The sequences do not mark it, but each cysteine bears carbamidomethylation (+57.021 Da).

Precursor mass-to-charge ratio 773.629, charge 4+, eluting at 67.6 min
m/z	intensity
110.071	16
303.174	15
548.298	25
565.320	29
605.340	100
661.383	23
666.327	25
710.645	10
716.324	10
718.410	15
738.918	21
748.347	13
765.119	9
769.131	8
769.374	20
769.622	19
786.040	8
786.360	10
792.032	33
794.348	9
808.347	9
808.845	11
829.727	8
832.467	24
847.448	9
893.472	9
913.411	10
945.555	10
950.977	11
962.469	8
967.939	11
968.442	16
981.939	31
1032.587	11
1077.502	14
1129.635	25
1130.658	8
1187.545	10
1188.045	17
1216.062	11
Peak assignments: {"y5": 605.340, "y5++": 303.174, "y7 +NI": 832.467, "y8 +L": 945.555, "y9 +S": 1032.587, "y10 +P": 1129.635, "y10++": 565.320, "y13++ +PLH": 738.918, "y16++ +DGH": 893.472, "y22++": 1216.062, "b4": 548.298, "b5 +I": 661.383, "b6 +G": 718.410, "b7 +E": 847.448, "b8 +D": 962.469, "b9 +D": 1077.502, "b14++": 808.347, "b16++ +PL": 913.411, "b17++ +H": 981.939, "b19+++ +PS": 716.324, "b21++ +LN": 1187.545, "b21+++": 792.032, "b22+++ +I": 829.727, "p-H2O++++": 769.131, "p-NH3++++": 769.374, "imm H": 110.071, "p-NH3++++ isotope": 769.622, "b14++ isotope": 808.845, "b21++ isotope": 1188.045}
Matches:
#1 RFPFIGEDDNDDGHPLHPSLNIPYGIR (confident)
Formula: C139H203N39O42
Monoisotopic mass: 3090.4948 Da
Bond coverage: 15 of 26
Protein match: Proline-rich protein 27 (PRR27, Q6MZM9)
Protein's organism: Homo sapiens

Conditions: Sample origin: Homo sapiens. The proteins had been digested by trypsin. Fragmentation technique: HCD.